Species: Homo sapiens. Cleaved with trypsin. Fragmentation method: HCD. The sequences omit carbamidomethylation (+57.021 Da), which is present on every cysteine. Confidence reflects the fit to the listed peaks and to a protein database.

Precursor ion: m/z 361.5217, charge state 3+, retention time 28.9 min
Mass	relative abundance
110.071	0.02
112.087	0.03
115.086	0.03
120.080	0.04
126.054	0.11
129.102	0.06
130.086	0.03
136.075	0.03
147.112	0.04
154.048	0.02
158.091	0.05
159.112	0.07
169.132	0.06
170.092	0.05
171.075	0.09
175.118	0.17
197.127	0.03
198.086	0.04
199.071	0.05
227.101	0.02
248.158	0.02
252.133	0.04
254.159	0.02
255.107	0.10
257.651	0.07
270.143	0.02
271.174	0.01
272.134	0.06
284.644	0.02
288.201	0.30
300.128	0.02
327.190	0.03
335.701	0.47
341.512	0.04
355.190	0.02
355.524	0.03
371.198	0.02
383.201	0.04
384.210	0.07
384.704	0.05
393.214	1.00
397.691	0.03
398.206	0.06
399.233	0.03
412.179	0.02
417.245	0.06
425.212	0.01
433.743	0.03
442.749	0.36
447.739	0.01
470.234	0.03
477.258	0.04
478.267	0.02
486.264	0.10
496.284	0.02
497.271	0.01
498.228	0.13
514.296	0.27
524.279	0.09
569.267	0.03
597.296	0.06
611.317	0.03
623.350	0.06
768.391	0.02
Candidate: [Gln->pyro-Glu]-QSVDRPELR 0.99
Modifications: cyclisation to pyroglutamate on the N-terminus | Calculated mass: 1081.5516 Da | Share of listed intensity explained: 72% | Bond coverage: 8 of 8 | Protein match: Protein TESPA1 (TESPA1, A2RU30) | Species: Homo sapiens | Measured neutral mass: 1081.543 Da
Fragment annotation: 112.087 (imm. R-NH3); 158.091 (y(1)-NH3); 171.075 (a(2)); 175.118 (y(1)); 199.071 (b(2)); 227.101 (internal-PE); 254.159 (internal-RP); 257.651 (y(4)++); 270.143 (a(3)); 271.174 (y(2)-NH3); 272.134 (internal-DR); 288.201 (y(2)); 327.190 (y(5)-NH3++); 335.701 (y(5)++); 383.201 (internal-RPE); 384.210 (y(6)-H2O++); 384.704 (y(6)-NH3++); 393.214 (y(6)++); 399.233 (y(3)-H2O); 417.245 (y(3)); 433.743 (y(7)-H2O++); 442.749 (y(7)++); 477.258 (y(8)-H2O++); 486.264 (y(8)++); 496.284 (y(4)-H2O); 497.271 (y(4)-NH3); 498.228 (internal-DRPE); 514.296 (y(4)); 569.267 (b(5)); 768.391 (y(6)-NH3)